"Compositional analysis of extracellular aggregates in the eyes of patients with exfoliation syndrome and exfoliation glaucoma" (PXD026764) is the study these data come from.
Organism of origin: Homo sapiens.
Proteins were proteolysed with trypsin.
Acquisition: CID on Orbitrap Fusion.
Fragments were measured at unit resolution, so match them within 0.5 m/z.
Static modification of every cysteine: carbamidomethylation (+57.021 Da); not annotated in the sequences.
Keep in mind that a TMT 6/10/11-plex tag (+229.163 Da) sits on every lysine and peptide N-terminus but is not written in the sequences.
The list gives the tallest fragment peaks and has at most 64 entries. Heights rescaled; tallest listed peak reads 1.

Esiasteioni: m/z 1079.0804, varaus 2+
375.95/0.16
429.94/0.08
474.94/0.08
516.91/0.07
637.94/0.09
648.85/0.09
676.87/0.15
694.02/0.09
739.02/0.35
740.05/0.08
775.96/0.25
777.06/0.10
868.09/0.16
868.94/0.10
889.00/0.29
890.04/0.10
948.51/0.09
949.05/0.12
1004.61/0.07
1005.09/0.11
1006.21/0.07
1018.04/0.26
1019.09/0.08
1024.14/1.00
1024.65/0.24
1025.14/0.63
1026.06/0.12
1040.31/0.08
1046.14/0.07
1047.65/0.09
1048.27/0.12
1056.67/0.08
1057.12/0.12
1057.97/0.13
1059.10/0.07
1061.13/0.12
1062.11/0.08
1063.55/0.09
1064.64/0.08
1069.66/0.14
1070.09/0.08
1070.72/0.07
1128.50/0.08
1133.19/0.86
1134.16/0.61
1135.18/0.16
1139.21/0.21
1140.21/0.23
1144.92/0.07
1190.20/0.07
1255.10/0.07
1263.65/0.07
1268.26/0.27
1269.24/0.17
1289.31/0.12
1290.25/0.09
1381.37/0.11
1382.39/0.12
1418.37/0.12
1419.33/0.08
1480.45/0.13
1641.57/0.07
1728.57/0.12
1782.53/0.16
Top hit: TVSCVLEDGVETYVK
Match probability: 99%
Formula: C89[13C]8H159N19[15N]2O31S; Bond coverage: 13 of 14; From protein: EMILIN-1 (EMILIN1, Q9Y6C2); Protein's organism: Homo sapiens; Neutral mass: 2156.146 Da
Explained peaks:
375.95	y1
429.94	b2
474.94	y2
516.91	b3
637.94	y3
676.87	b4
739.02	y4
740.05	y4 iso1
775.96	b5
777.06	b5 iso1
868.09	y5
868.94	y5 iso1
1024.14	y7
1069.66	p-H2O++
1133.19	b8
1134.16	b8 iso1
1139.21	y8
1190.20	b9
1268.26	y9
1269.24	y9 iso1
1289.31	b10
1290.25	b10 iso1
1381.37	y10
1418.37	b11
1419.33	b11 iso1
1480.45	y11